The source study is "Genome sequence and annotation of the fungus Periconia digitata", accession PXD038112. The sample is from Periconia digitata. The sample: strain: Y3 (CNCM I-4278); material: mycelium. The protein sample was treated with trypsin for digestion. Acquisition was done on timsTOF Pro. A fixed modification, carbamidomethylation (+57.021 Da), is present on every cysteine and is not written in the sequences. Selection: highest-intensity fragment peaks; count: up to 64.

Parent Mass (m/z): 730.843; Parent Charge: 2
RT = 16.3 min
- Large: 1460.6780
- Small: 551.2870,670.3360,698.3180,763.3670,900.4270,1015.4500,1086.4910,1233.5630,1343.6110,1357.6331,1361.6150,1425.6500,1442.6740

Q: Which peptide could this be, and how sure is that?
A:
- VQFADHPDVYNR (confident)

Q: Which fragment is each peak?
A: 551.2870 (y4); 698.3180 (b6); 763.3670 (y6); 900.4270 (y7); 1015.4500 (y8); 1086.4910 (y9); 1233.5630 (y10); 1343.6110 (y11-H2O); 1361.6150 (y11); 1460.6780 (prec)

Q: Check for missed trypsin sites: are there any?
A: None.